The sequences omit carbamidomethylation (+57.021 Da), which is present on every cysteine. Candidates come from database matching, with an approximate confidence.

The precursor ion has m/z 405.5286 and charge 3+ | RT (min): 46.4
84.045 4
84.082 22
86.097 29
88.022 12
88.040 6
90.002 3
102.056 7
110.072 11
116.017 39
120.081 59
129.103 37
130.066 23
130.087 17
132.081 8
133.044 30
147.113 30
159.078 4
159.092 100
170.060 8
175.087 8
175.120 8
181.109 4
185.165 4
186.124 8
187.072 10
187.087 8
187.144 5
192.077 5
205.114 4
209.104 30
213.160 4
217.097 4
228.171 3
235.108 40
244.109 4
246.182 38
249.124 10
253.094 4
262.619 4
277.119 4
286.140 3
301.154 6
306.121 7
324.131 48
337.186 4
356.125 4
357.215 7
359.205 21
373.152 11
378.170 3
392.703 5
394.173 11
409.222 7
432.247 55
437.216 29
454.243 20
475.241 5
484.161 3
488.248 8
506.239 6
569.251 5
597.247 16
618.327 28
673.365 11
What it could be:
1) AHDLCWGEVK [99%]
Mods: only the fixed ones
Formula: C53H79N15O16S
Theoretical neutral mass: 1213.5550 Da
Error: +7.4 ppm
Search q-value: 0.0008
From protein: Phospholipase A2-like central domain-containing protein (NEMVEDRAFT_v1g39271, A7RYD7)
Organism: Nematostella vectensis
Precursor neutral mass: 1213.564 Da
Order not fixed by the main ion series: A1-H2, G7-E8
Peaks accounted for: Imm-E-H2O = 84.045, Imm-K-NH3 = 84.082, Imm-L/I = 86.097, Imm-D = 88.040, Imm-E = 102.056, Imm-H = 110.072, y1-H2O = 129.103, y1-NH3 = 130.087, Imm-C(cam) = 133.044, y1 = 147.113, internal GE-CO = 159.078, Imm-W = 159.092, a2 = 181.109, internal GE = 187.072, b2 = 209.104, y2-H2O = 228.171, internal WG = 244.109, y2 = 246.182, internal HD = 253.094, internal GEV = 286.140, y5-NH3++ = 301.154, b3-H2O = 306.121, b3 = 324.131, y3-H2O = 357.215, internal WGE = 373.152, a4 = 409.222, y4 = 432.247, b4 = 437.216, a5 = 569.251, b5 = 597.247, y5 = 618.327

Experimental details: Species of origin: Nematostella vectensis. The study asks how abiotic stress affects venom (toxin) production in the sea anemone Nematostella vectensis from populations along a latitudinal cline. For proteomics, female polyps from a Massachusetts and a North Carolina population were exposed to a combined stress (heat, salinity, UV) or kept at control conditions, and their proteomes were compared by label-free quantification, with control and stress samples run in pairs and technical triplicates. Conditions of this sample: material: whole polyps (3 females pooled); strain: North Carolina population; treatment: control (20 °C, normal conditions). Proteins were proteolysed with trypsin. Mass spectrometer: Q Exactive. Fragmentation method: HCD.